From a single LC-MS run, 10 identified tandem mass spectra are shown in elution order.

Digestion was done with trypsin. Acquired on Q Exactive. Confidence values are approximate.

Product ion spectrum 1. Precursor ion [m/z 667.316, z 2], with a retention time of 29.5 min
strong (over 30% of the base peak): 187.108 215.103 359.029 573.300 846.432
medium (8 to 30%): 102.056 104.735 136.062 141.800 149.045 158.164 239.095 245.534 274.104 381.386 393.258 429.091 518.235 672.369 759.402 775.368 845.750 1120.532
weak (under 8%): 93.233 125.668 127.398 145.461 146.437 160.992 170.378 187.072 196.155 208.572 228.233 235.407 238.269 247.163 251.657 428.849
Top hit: DVSGESSVGTNGPK (confidence 90%)
PTMs: none
Assignments: y6 (573.300); y7 +V (672.369); y8 +S (759.402); y9 +S (846.432); b2 +DV (215.103); a2 (187.108); SGE internal (274.104); imm(E) (102.056)

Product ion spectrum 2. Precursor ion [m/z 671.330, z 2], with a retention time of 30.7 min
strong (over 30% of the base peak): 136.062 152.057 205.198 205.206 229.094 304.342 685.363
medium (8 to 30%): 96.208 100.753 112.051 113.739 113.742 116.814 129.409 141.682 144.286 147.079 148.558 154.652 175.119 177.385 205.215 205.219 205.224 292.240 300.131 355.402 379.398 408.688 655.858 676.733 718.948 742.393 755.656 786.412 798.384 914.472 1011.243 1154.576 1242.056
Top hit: NNAQQTPNDLAR (confidence 99%)
PTMs: none
Assignments: y1 +R (175.119); y6 (685.363); y7 +T (786.412); y8 +Q (914.472); b2 +NN (229.094); b3 +A (300.131)

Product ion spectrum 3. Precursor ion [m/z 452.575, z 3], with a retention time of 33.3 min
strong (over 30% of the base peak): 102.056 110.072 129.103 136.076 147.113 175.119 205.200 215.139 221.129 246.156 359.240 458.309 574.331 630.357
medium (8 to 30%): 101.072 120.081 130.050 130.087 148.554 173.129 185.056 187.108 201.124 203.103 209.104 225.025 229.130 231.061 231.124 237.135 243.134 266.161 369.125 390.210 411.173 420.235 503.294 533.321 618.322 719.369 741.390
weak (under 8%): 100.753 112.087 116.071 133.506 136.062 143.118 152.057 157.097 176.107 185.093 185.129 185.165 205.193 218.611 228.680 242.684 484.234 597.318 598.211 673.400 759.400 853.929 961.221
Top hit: KHAM[Oxidation]IEGDVIAR (confidence 99%)
PTMs: oxidation on M4
Assignments: y1 +R (175.119); y2 +A (246.156); y3 +I (359.240); y4 +V (458.309); y6 +GD (630.357); y7 +E (759.400); b2 +KH (266.161); b4 +AM[Oxidation] (484.234); b5 +I (597.318); y2-NH3 (229.130); y7-H2O (741.390); b4-CH4SO (420.235); b5-CH4SO (533.321); imm(E) (102.056); imm(H) (110.072); imm(R-NH3) (112.087)

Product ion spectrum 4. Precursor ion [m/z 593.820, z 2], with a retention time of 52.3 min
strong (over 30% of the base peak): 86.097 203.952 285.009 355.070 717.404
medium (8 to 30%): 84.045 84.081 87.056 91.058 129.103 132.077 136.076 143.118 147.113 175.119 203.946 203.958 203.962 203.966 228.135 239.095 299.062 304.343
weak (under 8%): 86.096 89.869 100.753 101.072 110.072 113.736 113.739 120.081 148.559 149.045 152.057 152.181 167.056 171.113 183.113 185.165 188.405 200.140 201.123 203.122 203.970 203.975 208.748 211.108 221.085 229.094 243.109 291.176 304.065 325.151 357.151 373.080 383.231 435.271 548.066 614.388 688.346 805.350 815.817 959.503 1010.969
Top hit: LNNQPGQFLR (confidence 90%)
PTMs: none
Assignments: y1 +R (175.119); y3 +FL (435.271); y6 +PGQ (717.404); y8 +NQ (959.503); b2 +LN (228.135); b2-NH3 (211.108); b3-NH3 (325.151); a2 (200.140); imm(Q-NH3) (84.045); imm(L/I) (86.096); imm(N) (87.056); imm(Q) (101.072); imm(F) (120.081)

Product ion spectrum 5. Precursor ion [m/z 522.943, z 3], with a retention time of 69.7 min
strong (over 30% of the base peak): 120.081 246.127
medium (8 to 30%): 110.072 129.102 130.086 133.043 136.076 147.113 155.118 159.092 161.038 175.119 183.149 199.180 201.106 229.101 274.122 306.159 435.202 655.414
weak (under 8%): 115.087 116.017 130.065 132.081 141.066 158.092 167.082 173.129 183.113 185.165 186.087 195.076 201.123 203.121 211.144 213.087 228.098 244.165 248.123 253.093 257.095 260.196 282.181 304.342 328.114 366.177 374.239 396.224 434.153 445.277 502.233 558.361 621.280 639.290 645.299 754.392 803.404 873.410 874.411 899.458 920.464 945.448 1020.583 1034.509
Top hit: C[Carbamidomethyl]IC[Carbamidomethyl]ILDHPIANIK (confidence 99%)
PTMs: carbamidomethylation on C1 and carbamidomethylation on C3
Assignments: y1 +K (147.113); y2 +I (260.196); y3 +N (374.239); y4 +A (445.277); y5 +I (558.361); y6 +P (655.414); y9 +LDH (1020.583); b2 +C[Carbamidomethyl]I (274.122); b3 +C[Carbamidomethyl] (434.153); y1-H2O (129.102); y1-NH3 (130.086); a1 (133.043); a2 (246.127); AN-CO internal (158.092); PI-CO internal (183.149); AN internal (186.087); PI internal (211.144); DH internal (253.093); PIA internal (282.181); LDH internal (366.177); PIAN internal (396.224); C[Carbamidomethyl]ILD internal (502.233); imm(H) (110.072)

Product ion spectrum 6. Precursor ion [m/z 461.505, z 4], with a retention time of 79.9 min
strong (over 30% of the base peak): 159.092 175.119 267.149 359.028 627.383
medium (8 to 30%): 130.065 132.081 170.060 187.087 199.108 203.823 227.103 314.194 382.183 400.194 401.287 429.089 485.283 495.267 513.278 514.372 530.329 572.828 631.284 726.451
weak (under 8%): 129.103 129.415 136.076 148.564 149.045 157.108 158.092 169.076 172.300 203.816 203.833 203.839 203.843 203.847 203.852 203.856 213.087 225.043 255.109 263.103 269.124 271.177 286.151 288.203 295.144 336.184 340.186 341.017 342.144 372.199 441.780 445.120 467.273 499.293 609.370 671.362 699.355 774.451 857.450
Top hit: ERNLWFDRPDLLIR (confidence 99%)
PTMs: none
Assignments: y1 +R (175.119); y2 +I (288.203); y3 +L (401.287); y4 +L (514.372); y6 +PD (726.451); y7++ +R (441.780); y8++ +D (499.293); y9++ +F (572.828); b2 +ER (286.151); b3 +N (400.194); b4 +L (513.278); b5 +W (699.355); y1-H2O (157.108); y1-NH3 (158.092); y2-NH3 (271.177); b2-NH3 (269.124); b3-H2O (382.183); b4-H2O (495.267); a3 (372.199); a4 (485.283); a5 (671.362); PD internal (213.087); FD internal (263.103); imm(W) (159.092)

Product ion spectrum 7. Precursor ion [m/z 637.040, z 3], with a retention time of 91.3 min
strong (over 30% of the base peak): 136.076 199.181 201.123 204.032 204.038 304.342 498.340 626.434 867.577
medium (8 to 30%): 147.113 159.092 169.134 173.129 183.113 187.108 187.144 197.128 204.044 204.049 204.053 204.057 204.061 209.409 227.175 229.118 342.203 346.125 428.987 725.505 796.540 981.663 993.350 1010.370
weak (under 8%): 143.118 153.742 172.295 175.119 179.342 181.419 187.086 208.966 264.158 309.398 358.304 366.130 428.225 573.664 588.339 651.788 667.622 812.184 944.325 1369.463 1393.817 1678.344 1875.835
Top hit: ILDLTEDELAAVKPLLR (confidence 99%)
PTMs: none
Assignments: y1 +R (175.119); y4 +PLL (498.340); y5 +K (626.434); y6 +V (725.505); y7 +A (796.540); y8 +A (867.577); b2 +IL (227.175); b3 +D (342.203); a2 (199.181); TED internal (346.125)

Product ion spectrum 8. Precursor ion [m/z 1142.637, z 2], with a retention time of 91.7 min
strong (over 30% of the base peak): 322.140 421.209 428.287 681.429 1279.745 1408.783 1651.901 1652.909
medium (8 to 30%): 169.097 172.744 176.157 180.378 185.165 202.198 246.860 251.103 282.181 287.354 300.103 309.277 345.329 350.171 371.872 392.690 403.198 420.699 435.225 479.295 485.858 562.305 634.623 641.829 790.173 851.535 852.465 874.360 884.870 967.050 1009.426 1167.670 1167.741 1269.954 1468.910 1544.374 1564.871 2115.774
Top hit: IVSYAVSGVEPSIMGIGPVPAIK (confidence 90%)
PTMs: none
Assignments: y4 (428.287); y7 +GPV (681.429); y9 +GI (851.535); y13 (1279.745); y14 +E (1408.783); y16 +GV (1564.871); y17 +S (1651.901); b3-H2O (282.181); a2 (185.165); PA internal (169.097); SY internal (251.103); SYA internal (322.140); VSY internal (350.171); VSYA internal (421.209); y17 M+1 (1652.909)

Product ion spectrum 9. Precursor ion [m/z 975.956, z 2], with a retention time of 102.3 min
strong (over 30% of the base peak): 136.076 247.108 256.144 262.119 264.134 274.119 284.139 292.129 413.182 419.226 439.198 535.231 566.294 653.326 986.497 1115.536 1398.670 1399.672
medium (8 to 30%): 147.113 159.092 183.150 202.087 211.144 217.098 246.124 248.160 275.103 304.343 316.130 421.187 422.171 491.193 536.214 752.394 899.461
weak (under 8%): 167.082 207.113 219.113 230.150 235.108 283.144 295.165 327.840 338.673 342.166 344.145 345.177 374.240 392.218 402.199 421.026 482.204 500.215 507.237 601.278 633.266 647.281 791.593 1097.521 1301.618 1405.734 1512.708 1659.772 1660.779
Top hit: QYFNPWESFVSFGNTK (confidence 99%)
PTMs: none
Assignments: y1 +K (147.113); y2 +T (248.160); y4 +GN (419.226); y5 +F (566.294); y6 +S (653.326); y7 +V (752.394); y8 +F (899.461); y9 +S (986.497); y10 +E (1115.536); y11 +W (1301.618); y12 +P (1398.670); y13 +N (1512.708); y14 +F (1659.772); b2 +QY (292.129); b3 +F (439.198); y2-H2O (230.150); y3-NH3 (345.177); y4-NH3 (402.199); y10-H2O (1097.521); b2-H2O (274.119); b2-NH3 (275.103); b3-H2O (421.187); b3-NH3 (422.171); b4-H2O (535.231); b4-NH3 (536.214); b5-NH3 (633.266); a2 (264.134); SF-CO internal (207.113); SF-H2O internal (217.098); SF internal (235.108); PW-CO internal (256.144); FN internal (262.119); PW internal (284.139); WE internal (316.130); PWE internal (413.182); PWES internal (500.215); PWESF internal (647.281); imm(Y) (136.076); imm(W) (159.092); y12 M+1 (1399.672); y14 M+1 (1660.779)

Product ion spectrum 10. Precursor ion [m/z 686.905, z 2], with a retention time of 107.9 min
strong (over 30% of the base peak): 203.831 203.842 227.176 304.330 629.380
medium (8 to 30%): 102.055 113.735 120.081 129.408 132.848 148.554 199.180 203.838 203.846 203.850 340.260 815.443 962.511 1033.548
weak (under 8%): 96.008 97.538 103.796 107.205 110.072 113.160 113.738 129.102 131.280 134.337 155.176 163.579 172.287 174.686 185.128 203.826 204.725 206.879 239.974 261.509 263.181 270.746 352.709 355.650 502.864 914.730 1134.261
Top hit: LLLAFADMPLLR (confidence 90%)
PTMs: none
Assignments: y5 (629.380); y7 +AD (815.443); y8 +F (962.511); y9 +A (1033.548); b2 +LL (227.176); b3 +L (340.260); a2 (199.180); imm(F) (120.081)